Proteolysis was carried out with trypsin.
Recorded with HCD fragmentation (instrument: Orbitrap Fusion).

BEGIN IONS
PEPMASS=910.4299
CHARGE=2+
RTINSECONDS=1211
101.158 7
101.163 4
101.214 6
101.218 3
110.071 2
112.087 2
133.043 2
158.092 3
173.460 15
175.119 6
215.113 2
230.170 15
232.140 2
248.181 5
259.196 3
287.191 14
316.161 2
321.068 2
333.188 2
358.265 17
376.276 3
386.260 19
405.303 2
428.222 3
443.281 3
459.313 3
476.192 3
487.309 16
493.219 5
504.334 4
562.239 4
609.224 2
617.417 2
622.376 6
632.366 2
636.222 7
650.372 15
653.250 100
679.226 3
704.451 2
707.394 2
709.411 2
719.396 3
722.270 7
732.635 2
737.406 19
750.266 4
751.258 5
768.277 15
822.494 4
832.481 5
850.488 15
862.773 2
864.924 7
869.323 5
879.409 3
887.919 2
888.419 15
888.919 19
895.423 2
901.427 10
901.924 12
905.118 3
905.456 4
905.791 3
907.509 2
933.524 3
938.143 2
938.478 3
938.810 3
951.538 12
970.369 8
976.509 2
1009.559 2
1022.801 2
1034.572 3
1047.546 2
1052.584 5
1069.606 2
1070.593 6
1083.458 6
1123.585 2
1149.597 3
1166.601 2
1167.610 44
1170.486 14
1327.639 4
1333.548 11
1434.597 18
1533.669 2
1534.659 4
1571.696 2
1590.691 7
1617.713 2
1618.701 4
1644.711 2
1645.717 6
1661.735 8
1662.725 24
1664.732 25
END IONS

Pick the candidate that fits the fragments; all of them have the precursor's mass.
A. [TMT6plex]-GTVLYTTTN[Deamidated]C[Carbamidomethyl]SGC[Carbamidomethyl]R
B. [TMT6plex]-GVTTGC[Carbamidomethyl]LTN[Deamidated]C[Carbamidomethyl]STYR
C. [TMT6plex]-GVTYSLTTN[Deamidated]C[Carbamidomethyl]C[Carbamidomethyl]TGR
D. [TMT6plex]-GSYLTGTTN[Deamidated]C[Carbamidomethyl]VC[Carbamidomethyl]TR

Answer: C

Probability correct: 99%
Peak assignments:
* 112.087 = immonium R-NH3
* 133.043 = immonium C(cam)
* 158.092 = y1-NH3
* 175.119 = y1
* 215.113 = y2-NH3
* 230.170 = cleaved tag
* 232.140 = y2
* 259.196 = a1
* 287.191 = b1
* 316.161 = y3-NH3
* 321.068 = int C[Carbamidomethyl]C[Carbamidomethyl]
* 333.188 = y3
* 358.265 = a2
* 386.260 = b2
* 459.313 = a3
* 476.192 = y4-NH3
* 487.309 = b3
* 493.219 = y4
* 622.376 = a4
* 632.366 = b4-H2O
* 636.222 = y5-NH3
* 650.372 = b4
* 653.250 = y5
* 709.411 = a5
* 719.396 = b5-H2O
* 737.406 = b5
* 750.266 = y6-H2O
* 768.277 = y6
* 822.494 = a6
* 832.481 = b6-H2O
* 850.488 = b6
* 869.323 = y7
* 901.427 = precursor-H2O^2
* 901.924 = precursor-NH3^2
* 933.524 = b7-H2O
* 951.538 = b7
* 970.369 = y8
* 1034.572 = b8-H2O
* 1052.584 = b8
* 1083.458 = y9
* 1149.597 = b9-H2O
* 1167.610 = b9
* 1170.486 = y10
* 1327.639 = b10
* 1333.548 = y11
* 1434.597 = y12
* 1533.669 = y13
* 1534.659 = y13+i
* 1571.696 = b12-NH3